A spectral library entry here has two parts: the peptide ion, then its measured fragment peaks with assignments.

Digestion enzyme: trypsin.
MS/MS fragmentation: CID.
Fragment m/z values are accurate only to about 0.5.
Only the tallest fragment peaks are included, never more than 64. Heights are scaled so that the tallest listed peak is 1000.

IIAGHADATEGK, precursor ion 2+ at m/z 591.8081
  185.1 [54]
  199.2 [127] [a2]
  204.2 [133] [y2]
  222.2 [46]
  227.2 [94] [b2]
  240.2 [121]
  243.2 [67]
  244.1 [54]
  258.2 [305]
  261.2 [262]
  266.2 [60]
  271.2 [248]
  276.2 [259]
  291.3 [161]
  298.3 [43] [b3]
  314.3 [67]
  315.3 [131] [y3-H2O]
  316.3 [195] [y3-NH3]
  332.3 [57]
  333.3 [45]
  337.4 [43]
  371.3 [74]
  379.3 [66]
  389.3 [75]
  402.3 [72]
  404.3 [60]
  407.3 [1000]
  408.3 [162]
  414.9 [581] [y8++]
  417.3 [131]
  418.3 [50]
  422.3 [206]
  425.7 [73]
  434.3 [87] [y4]
  443.4 [313] [y9++]
  445.3 [208]
  446.4 [89]
  450.3 [45]
  452.3 [64]
  461.1 [82]
  464.4 [105] [a5]
  505.3 [224] [y5]
  506.3 [46] [y5 isotope]
  620.3 [255] [y6]
  621.3 [57] [y6 isotope]
  678.4 [146] [b7]
  679.4 [42] [b7 isotope]
  691.4 [561] [y7]
  692.4 [124] [y7 isotope]
  735.5 [50]
  749.6 [49] [b8]
  753.4 [94]
  828.5 [189] [y8]
  829.5 [76] [y8 isotope]
  850.5 [42] [b9]
  885.5 [318] [y9]
  886.5 [95] [y9 isotope]
  938.6 [51] [y10-H2O]
  956.5 [731] [y10]
  957.5 [287] [y10 isotope]
  961.5 [60] [b10-H2O]
  979.5 [171] [b10]
  980.6 [78] [b10 isotope]
  1036.6 [54] [b11]
Estimated probability: 0.99

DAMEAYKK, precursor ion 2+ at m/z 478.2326
  147.2 [38] [y1]
  158.1 [102]
  159.1 [118] [a2]
  172.1 [48]
  175.1 [169]
  187.1 [120] [b2]
  203.0 [35]
  205.1 [35]
  215.1 [117]
  219.2 [152]
  241.2 [51]
  247.3 [81]
  257.2 [60] [y2-H2O]
  261.1 [92]
  269.2 [57]
  273.1 [85]
  274.2 [37]
  275.2 [88] [y2]
  278.2 [50]
  292.2 [119]
  300.2 [38] [b3-H2O]
  301.2 [38]
  304.2 [80]
  310.7 [41]
  314.2 [62]
  318.2 [83] [b3]
  319.2 [37]
  332.1 [60]
  336.4 [128]
  343.3 [36]
  344.2 [66]
  345.3 [96]
  346.4 [42]
  383.2 [57]
  385.4 [590] [y6++]
  386.3 [35]
  396.6 [38]
  397.4 [46]
  398.5 [36]
  401.4 [40]
  491.3 [36] [y4-H2O]
  509.3 [542] [y4]
  510.3 [118] [y4 isotope]
  518.2 [77] [b5]
  531.3 [60]
  532.2 [38]
  560.3 [47]
  588.3 [328]
  589.3 [76]
  592.3 [46]
  604.4 [40]
  620.3 [153] [y5-H2O]
  621.4 [65]
  638.4 [1000] [y5]
  639.3 [263] [y5 isotope]
  679.4 [87]
  680.5 [43]
  681.3 [78] [b6]
  689.4 [58]
  735.4 [52]
  769.4 [567] [y6]
  770.4 [193] [y6 isotope]
  792.4 [61] [b7-NH3]
  827.4 [63]
Estimated probability: 0.99

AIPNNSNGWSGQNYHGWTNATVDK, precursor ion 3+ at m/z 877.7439
  564.7 [69] [y10++]
  565.4 [77]
  567.3 [95]
  646.5 [89] [y11++]
  703.6 [224] [y12++]
  720.6 [80]
  728.8 [139]
  729.4 [93]
  736.4 [75]
  748.6 [207]
  749.6 [79]
  793.7 [84]
  796.2 [454] [y14++]
  797.1 [122]
  799.5 [283]
  800.4 [107]
  830.8 [93]
  831.6 [93]
  839.7 [666] [y15++]
  840.5 [197]
  902.5 [116]
  903.5 [66]
  932.8 [356] [y16++]
  933.5 [146]
  934.5 [108]
  960.9 [295] [y17++]
  961.6 [487]
  962.6 [100]
  991.6 [358] [y9]
  992.6 [204] [y9 isotope]
  993.6 [62]
  1009.7 [135]
  1017.9 [342] [y18++]
  1018.8 [414]
  1026.8 [85]
  1035.4 [148]
  1052.9 [138]
  1053.7 [107]
  1061.8 [477] [y19++]
  1062.6 [162]
  1076.8 [96]
  1084.9 [87]
  1085.7 [90] [b20++]
  1109.9 [93]
  1110.5 [196]
  1118.8 [836] [y20++]
  1119.7 [372]
  1128.6 [87] [y10]
  1129.6 [104]
  1142.8 [150]
  1150.9 [153]
  1151.7 [284]
  1158.9 [66]
  1161.3 [74]
  1166.9 [92]
  1167.8 [140]
  1172.8 [65]
  1175.8 [276] [y21++]
  1176.7 [142]
  1180.8 [161]
  1181.8 [196]
  1216.2 [73]
  1224.4 [1000] [y22++]
  1225.2 [744]
Estimated probability: 0.90

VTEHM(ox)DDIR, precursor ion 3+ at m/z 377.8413
  128.1 [24]
  173.2 [34] [a2]
  199.1 [17]
  201.1 [40] [b2]
  203.4 [11]
  249.2 [14]
  288.3 [196] [y2]
  289.3 [24]
  299.9 [17]
  301.3 [17]
  401.9 [57] [y6++]
  403.3 [14]
  413.9 [28] [b7-H2O++]
  422.9 [88] [b7++]
  425.4 [21]
  434.4 [23]
  444.4 [11]
  448.5 [14]
  453.4 [139]
  457.4 [388] [y7-H2O++]
  458.3 [18]
  466.4 [315] [y7++]
  467.3 [18]
  484.9 [68]
  490.0 [62]
  507.9 [45] [y8-H2O++]
  510.0 [31]
  512.9 [14]
  515.2 [10]
  516.9 [1000] [y8++]
  517.7 [32]
  518.4 [21] [y4]
  521.9 [288]
  527.3 [10]
  599.3 [11]
  626.2 [23]
  644.2 [30]
  665.4 [12]
  745.3 [64]
  746.3 [19]
  755.3 [22]
Estimated probability: 0.99

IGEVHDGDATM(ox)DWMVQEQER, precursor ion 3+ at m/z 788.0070
  415.3 [110]
  432.2 [390] [y3]
  461.3 [249]
  497.0 [108]
  543.2 [179] [y4-H2O]
  553.4 [126] [y8++]
  561.3 [758] [y4]
  562.4 [212] [y4 isotope]
  611.3 [169]
  615.5 [106]
  620.1 [141]
  620.9 [144]
  629.5 [483] [b12++]
  631.4 [177]
  638.5 [104]
  648.1 [108]
  648.9 [115]
  651.2 [118]
  653.1 [111]
  654.2 [166]
  656.7 [118]
  657.6 [106]
  695.2 [115]
  696.1 [395]
  699.6 [353]
  700.4 [152]
  702.5 [183]
  704.1 [154]
  705.0 [150]
  708.5 [905] [b7]
  709.4 [223] [b7 isotope]
  710.3 [122]
  713.5 [119] [b13-H2O++]
  823.4 [252] [b8]
  824.3 [160] [b8 isotope]
  828.6 [242]
  831.5 [106]
  837.6 [463] [b15++]
  838.4 [167]
  892.2 [103]
  893.0 [108]
  894.3 [183]
  901.7 [493] [b16++]
  902.5 [221]
  903.3 [115]
  919.5 [1000] [y7]
  920.4 [474] [y7 isotope]
  921.4 [178]
  946.5 [150]
  947.5 [107]
  966.1 [243] [b17++]
  995.5 [157] [b10]
  1030.7 [135]
  1059.5 [199]
  1094.3 [169]
  1095.2 [151]
  1105.6 [144] [y8]
  1114.5 [105]
  1142.5 [126] [b11]
  1220.5 [199] [y9]
  1221.5 [120] [y9 isotope]
  1257.5 [241] [b12]
  1258.5 [125] [b12 isotope]
  1261.6 [120]
Estimated probability: 0.99